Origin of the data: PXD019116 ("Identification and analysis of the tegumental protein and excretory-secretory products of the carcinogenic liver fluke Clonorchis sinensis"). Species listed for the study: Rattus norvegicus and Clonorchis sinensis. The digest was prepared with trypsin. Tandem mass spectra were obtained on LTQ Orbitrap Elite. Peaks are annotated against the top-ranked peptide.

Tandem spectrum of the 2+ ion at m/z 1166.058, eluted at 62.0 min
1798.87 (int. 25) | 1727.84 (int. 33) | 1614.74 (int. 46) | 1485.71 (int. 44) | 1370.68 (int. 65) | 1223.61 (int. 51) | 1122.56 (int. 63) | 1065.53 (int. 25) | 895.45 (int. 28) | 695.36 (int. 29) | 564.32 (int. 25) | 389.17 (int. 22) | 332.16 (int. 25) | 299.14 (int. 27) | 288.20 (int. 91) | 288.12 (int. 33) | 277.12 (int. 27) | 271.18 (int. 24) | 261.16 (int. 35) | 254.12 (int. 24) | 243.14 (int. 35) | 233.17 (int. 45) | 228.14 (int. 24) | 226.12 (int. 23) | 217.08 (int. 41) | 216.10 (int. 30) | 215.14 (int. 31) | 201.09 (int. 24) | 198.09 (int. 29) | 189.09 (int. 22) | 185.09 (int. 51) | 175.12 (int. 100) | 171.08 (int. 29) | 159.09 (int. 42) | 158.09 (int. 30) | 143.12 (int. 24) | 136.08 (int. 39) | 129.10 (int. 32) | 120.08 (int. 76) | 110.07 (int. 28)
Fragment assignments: {"175.12": "y1", "288.20": "y2", "120.08": "imm. F", "1370.68": "y12", "1122.56": "y10", "1223.61": "y11", "1614.74": "y14", "1485.71": "y13", "217.08": "int. SE", "243.14": "int. LE", "288.12": "int. SEA", "1727.84": "y15", "215.14": "int. LE-CO", "158.09": "y1-NH3", "216.10": "b3", "171.08": "int. TS-H2O", "695.36": "y5", "198.09": "b3-H2O", "895.45": "y7", "299.14": "b4-H2O", "277.12": "int. FE", "1798.87": "y16", "564.32": "y4", "1065.53": "y9", "271.18": "y2-NH3", "201.09": "int. EA", "189.09": "int. TS"}
Interpretation: GGTTSEALEDFTGGIAEMFELR
Confidence: 99%
Also possible: none in contention
Monoisotopic mass: 2330.0736 Da; Matched intensity: 72%; Bond coverage: 14 of 21; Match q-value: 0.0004; Stretches of unproven order: G1-T3, T4-E6, G14-I15, A16-E17, F19-E20